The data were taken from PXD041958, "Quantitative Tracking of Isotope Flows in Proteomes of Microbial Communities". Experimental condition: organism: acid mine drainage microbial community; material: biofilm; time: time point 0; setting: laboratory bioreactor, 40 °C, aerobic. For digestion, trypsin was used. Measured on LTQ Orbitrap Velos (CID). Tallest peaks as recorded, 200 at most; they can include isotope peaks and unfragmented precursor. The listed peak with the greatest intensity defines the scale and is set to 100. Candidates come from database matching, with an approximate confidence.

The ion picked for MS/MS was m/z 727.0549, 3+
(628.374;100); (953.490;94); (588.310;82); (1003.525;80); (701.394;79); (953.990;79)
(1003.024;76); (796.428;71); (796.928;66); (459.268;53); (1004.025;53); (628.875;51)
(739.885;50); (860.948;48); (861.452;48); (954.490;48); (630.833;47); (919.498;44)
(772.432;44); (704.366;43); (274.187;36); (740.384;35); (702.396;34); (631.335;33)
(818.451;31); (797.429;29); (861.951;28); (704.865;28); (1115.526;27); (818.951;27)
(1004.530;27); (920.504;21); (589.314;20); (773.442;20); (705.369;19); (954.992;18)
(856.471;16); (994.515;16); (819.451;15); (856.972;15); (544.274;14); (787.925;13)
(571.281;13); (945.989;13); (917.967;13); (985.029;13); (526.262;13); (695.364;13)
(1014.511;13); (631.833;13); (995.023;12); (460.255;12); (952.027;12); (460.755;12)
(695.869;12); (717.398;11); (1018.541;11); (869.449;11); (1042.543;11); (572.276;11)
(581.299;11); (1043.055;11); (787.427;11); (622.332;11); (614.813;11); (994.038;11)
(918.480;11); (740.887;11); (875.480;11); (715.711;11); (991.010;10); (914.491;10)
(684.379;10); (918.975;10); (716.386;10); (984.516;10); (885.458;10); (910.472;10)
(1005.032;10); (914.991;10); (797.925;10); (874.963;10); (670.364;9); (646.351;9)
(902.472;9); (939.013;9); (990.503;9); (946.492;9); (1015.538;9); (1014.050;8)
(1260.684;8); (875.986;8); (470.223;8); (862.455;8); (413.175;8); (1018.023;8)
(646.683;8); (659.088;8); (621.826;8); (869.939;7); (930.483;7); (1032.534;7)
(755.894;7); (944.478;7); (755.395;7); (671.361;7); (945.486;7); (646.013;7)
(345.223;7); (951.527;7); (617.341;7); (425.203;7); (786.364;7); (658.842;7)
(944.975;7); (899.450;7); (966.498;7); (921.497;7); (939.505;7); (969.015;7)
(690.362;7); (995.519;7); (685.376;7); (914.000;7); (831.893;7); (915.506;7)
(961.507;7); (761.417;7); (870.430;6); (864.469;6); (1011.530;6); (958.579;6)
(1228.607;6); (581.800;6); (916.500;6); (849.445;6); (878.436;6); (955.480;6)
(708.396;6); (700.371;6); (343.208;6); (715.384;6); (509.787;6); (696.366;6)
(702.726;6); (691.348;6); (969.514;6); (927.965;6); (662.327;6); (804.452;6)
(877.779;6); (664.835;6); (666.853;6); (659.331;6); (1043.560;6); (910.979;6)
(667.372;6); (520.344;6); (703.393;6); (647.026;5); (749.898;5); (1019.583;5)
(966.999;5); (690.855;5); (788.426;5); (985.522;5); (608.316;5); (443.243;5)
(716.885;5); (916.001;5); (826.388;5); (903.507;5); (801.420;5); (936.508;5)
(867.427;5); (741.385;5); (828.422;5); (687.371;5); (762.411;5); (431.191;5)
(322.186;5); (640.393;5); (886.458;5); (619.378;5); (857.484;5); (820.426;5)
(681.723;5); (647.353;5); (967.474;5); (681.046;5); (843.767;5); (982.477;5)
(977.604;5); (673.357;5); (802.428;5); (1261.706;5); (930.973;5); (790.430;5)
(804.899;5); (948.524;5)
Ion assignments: 274.187 y2, 345.223 y3, 459.268 y4, 588.310 y5, 701.394 y6, 772.432 y7, 919.498 y8, 460.255 y8^2+, 509.787 y9^2+, 818.451 y15^2+, 939.013 y18^2+, 431.191 b6, 544.274 b7, 581.299 b13^2+, 630.833 b14^2+, 704.366 b15^2+, 739.885 b16^2+, 796.428 b17^2+, 860.948 b18^2+, 917.967 b19^2+, 953.490 b20^2+, 1003.024 b21^2+, 571.281 y5-NH3, 902.472 y8-NH3, 413.175 b6-H2O, 526.262 b7-H2O, 621.826 b14-H2O^2+, 695.364 b15-H2O^2+, 787.427 b17-H2O^2+, 944.478 b20-H2O^2+, 994.515 b21-NH3^2+, 460.755 y8^2+ iso1, 581.800 b13^2+ iso1, 589.314 y5 iso1, 622.332 b14-H2O^2+ iso1, 631.335 b14^2+ iso1, 631.833 b14^2+ iso2, 695.869 b15-H2O^2+ iso1, 696.366 b15-H2O^2+ iso2, 702.396 y6 iso1, 703.393 y6 iso2, 704.865 b15^2+ iso1, 705.369 b15^2+ iso2, 740.384 b16^2+ iso1, 740.887 b16^2+ iso2, 741.385 b16^2+ iso3, 773.442 y7 iso1, 787.925 b17-H2O^2+ iso1, 788.426 b17-H2O^2+ iso2, 796.928 b17^2+ iso1, 797.429 b17^2+ iso2, 797.925 b17^2+ iso3, 818.951 y15^2+ iso1, 819.451 y15^2+ iso2, 861.452 b18^2+ iso1, 861.951 b18^2+ iso2, 862.455 b18^2+ iso3, 920.504 y8 iso1, 944.975 b20-H2O^2+ iso1, 953.990 b20^2+ iso1, 954.490 b20^2+ iso2, 954.992 b20^2+ iso3, 995.023 b21-NH3^2+ iso1, 995.519 b21-NH3^2+ iso2, 1003.525 b21^2+ iso1, 1004.025 b21^2+ iso2, 1004.530 b21^2+ iso3
Putative IDs: {"SAGSGAIGDGKIFVFAIENAVR": 0.99}
Theoretical neutral mass: 2178.1433 Da; Precursor mass error: -0.2 ppm; Matched intensity: 62%